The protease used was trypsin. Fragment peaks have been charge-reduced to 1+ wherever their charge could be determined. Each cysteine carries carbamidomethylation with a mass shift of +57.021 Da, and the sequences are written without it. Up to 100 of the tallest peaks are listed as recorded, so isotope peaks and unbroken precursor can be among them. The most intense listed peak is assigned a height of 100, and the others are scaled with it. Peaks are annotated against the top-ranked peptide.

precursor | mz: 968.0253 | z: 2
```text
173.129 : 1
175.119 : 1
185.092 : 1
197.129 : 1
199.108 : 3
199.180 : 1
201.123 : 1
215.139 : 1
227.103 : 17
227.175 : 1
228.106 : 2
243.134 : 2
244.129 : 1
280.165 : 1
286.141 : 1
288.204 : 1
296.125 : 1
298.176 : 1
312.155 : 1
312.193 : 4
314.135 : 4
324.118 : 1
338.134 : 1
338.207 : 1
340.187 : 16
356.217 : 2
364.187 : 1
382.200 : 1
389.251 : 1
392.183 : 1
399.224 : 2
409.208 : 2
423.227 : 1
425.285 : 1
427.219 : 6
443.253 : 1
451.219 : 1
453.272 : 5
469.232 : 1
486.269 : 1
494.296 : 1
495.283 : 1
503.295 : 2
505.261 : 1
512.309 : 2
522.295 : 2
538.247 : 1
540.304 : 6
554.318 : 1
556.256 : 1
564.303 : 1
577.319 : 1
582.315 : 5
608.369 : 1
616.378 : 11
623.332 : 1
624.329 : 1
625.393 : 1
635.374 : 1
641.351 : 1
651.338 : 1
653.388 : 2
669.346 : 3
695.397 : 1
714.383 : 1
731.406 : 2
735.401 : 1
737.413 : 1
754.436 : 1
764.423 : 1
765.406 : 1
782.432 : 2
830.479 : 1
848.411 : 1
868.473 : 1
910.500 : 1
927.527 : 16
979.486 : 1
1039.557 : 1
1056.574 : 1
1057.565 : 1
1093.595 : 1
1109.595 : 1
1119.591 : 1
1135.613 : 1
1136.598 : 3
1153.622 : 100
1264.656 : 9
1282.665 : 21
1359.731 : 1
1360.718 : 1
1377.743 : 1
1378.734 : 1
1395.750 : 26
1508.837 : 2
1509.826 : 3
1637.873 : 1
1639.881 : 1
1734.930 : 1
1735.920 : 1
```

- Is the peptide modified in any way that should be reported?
  None to report.

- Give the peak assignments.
  175.119 y1 +R; 288.204 y2 +I; 389.251 y3 +T; 503.295 y4 +N; 616.378 y5 +I; 731.406 y6 +D; 830.479 y7 +V; 927.527 y8 +P; 1056.574 y9 +E; 1153.622 y10 +P; 577.319 y10++; 1282.665 y11 +E; 1395.750 y12 +L; 1508.837 y13 +I; 1637.873 y14 +E; 1734.930 y15 +P; 201.123 b2 +LS; 298.176 b3 +P; 427.219 b4 +E; 540.304 b5 +I; 653.388 b6 +L; 782.432 b7 +E; 486.269 y4-NH3; 714.383 y6-NH3; 910.500 y8-NH3; 1135.613 y10-H2O; 1136.598 y10-NH3; 1264.656 y11-H2O; 1377.743 y12-H2O; 1378.734 y12-NH3; 280.165 b3-H2O; 409.208 b4-H2O; 522.295 b5-H2O; 635.374 b6-H2O; 764.423 b7-H2O; 173.129 a2; 399.224 a4; 512.309 a5; 625.393 a6; 754.436 a7; 185.092 int SP; 197.129 int PV; 199.108 int PE-CO; 199.180 int IL-CO; 215.139 int TI; 227.103 int PE; 227.175 int IL; 243.134 int EI; 296.125 int SPE-H2O; 312.155 int PVD; 314.135 int SPE; 338.207 int EIL-H2O; 340.187 int PEI; 356.217 int EIL; 423.227 int PEPV; 453.272 int PEIL; 469.232 int LEPE; 582.315 int PEILE; 651.338 int PEPVDI; 228.106 int PE isotope; 1735.920 y15 isotope

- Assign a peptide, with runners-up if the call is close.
  LSPEILEPEPVDINTIR [0.99]

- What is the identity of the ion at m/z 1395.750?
  m/z 1395.750 is due to y12, that is, the last 12 residues (LEPEPVDINTIR), charge 1+.

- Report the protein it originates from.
  General transcription factor IIE subunit 1 (LOC113494975, A0A7E5VLZ9, Trichoplusia ni), residues 199 to 215.

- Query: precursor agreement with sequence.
  The computed m/z is 968.0253; the error is therefore 0.0 ppm.